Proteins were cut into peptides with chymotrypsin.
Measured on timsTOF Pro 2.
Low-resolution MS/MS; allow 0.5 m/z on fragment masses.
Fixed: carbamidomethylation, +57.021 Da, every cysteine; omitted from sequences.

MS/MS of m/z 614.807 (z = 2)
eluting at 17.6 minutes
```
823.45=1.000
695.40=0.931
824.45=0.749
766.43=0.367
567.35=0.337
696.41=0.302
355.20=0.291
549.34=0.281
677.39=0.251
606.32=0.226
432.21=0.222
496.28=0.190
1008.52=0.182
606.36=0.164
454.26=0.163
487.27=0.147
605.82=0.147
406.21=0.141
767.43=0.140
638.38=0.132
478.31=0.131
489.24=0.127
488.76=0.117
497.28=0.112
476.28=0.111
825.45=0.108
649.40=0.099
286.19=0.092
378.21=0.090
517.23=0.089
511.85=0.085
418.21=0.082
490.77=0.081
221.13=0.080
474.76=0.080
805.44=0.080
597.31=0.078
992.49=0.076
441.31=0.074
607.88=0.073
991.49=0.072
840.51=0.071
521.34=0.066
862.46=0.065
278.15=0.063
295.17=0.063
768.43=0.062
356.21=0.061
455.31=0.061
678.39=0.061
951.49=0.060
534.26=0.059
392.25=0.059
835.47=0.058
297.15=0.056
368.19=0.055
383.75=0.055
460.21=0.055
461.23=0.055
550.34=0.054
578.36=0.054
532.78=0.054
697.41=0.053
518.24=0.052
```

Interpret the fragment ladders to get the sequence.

Precursor m/z 614.807, charge 2+, neutral mass 1227.599 Da.

The y series is read from the C-terminus and starts from water plus a proton (19.018):
y? 355.20: +336.18 = a gap (residues unknown)
y? 454.26: +99.06 = V
y? 567.35: +113.09 = L/I
y? 638.38: +71.03 = A
y? 695.40: +57.02 = G
y? 766.43: +71.03 = A
y? 823.45: +57.02 = G
y? 951.49: +128.04 = K/Q
y? 1008.52: +57.03 = G
The last y ion falls 220.09 short of MH+, which corresponds to a gap consistent with G + Y

The b ladder begins at 1.007 (a proton) and is read from the N-terminus:
b2 221.13: +220.12 = a gap consistent with G + Y
b3 278.15: +57.02 = G
b4 406.21: +128.06 = K/Q
b? 534.26: +128.05 = a gap consistent with K/Q, or A + G

So far the sequence reads (220.12 Da)G(K/Q)GAGALV(336.18 Da), with masses in place of the unread parts. Leu and Ile weigh the same, so both are written L.

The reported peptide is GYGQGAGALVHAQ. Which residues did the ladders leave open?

The gap of 220.12 is GY, calculated 220.085.
The gap of 336.18 is HAQ, calculated 336.155.
Calculated mass 1227.600 Da; observed 1227.599 Da.

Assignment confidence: high
Annotation:
m/z 823.45: y9
m/z 695.40: y7
m/z 766.43: y8
m/z 567.35: y5
m/z 696.41: y7 M+1
m/z 355.20: y3
m/z 549.34: y5-H2O
m/z 677.39: y7-H2O
m/z 1008.52: y11
m/z 454.26: y4
m/z 605.82: parent-H2O²⁺
m/z 406.21: b4
m/z 767.43: y8 M+1
m/z 638.38: y6
m/z 476.28: y10²⁺
m/z 378.21: a4
m/z 517.23: b6-NH3
m/z 221.13: b2
m/z 805.44: y9-H2O
m/z 991.49: y11-NH3
m/z 278.15: b3
m/z 356.21: y3 M+1
m/z 455.31: y4 M+1
m/z 951.49: y10
m/z 534.26: b6
m/z 383.75: y8²⁺